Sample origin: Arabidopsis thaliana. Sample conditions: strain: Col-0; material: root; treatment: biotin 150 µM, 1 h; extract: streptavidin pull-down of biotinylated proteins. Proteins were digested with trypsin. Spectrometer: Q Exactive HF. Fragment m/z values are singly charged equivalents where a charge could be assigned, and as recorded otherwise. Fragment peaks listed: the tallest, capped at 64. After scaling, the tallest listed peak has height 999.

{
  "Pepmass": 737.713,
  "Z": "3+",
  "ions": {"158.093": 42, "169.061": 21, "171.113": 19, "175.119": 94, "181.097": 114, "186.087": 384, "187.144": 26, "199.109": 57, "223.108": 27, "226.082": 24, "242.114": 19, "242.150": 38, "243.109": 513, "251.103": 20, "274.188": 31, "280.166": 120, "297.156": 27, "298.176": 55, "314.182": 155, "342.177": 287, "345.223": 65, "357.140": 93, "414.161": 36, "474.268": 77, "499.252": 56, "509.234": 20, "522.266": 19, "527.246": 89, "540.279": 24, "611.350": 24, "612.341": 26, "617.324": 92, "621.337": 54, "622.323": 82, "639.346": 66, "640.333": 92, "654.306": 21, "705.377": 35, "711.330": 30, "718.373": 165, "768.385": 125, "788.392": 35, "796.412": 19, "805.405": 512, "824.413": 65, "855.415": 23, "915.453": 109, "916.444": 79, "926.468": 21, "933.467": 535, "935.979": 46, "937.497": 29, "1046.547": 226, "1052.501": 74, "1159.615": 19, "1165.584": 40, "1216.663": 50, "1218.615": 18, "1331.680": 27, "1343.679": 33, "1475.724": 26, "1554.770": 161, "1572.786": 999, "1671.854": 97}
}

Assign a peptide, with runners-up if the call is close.
NAGVPTVPGSDGLLQSTEEAIR [99%]

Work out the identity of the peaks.
158.093: a2
169.061: b2-NH3
171.113: int GL
175.119: y1
181.097: int PT-H2O
186.087: b2
199.109: int PT
226.082: b3-NH3
242.114: int PGS
242.150: int LQ
243.109: b3
280.166: int VPT-H2O
298.176: int VPT
314.182: a4
342.177: b4
357.140: int PGSD
414.161: int PGSDG
522.266: b6-H2O
527.246: int PGSDGL
540.279: b6
611.350: a7
617.324: y5
621.337: b7-H2O
622.323: b7-NH3
639.346: b7
718.373: y6
805.405: y7
915.453: y8-H2O
916.444: y8-NH3
926.468: y18-H2O 2+
933.467: y8
1046.547: y9
1052.501: b12
1165.584: b13
1216.663: y11
1331.680: y12
1475.724: y14
1554.770: y15-H2O
1572.786: y15
1671.854: y16

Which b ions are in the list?
b2, b3, b4, b6, b7, b12 and b13.

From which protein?
Biotin carboxylase (C24_LOCUS23566, A0A5S9Y8M3), residues 197 to 218.